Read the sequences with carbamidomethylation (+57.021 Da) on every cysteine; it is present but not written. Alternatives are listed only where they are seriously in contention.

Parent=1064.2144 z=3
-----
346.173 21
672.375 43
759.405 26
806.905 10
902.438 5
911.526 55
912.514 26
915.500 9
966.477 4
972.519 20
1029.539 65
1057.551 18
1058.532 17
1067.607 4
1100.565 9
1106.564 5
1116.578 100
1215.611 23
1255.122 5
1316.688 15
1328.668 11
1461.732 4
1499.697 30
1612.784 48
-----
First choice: (pyro)-QPLELTESVEKFDIYVTVSGGGVSGQAGAIR - fairly confident, 90%
Molecular formula: C141H224N36O48
Matched intensity: 68%
Backbone bonds with an ion: 9 of 30
Source protein: Small ribosomal subunit protein uS9 (rpsI, Q88N96)
Peaks accounted for:
y7: 672.375
y8: 759.405
b14^2+: 806.905
y10: 915.500
y11: 972.519
y12: 1029.539
parent-17^3+: 1058.532
y13: 1116.578
y25-17^2+: 1255.122
y15: 1316.688
b13: 1499.697
b14: 1612.784

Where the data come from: Origin (species): Pseudomonas putida KT2440. Sample details: strain: PaW85 (KT2440 isogenic); material: whole cells; genotype: rluA deletion; medium: M9 glucose + casamino acids; time: mid-log phase. Proteolysis was carried out with trypsin. MS instrument: LTQ Orbitrap XL.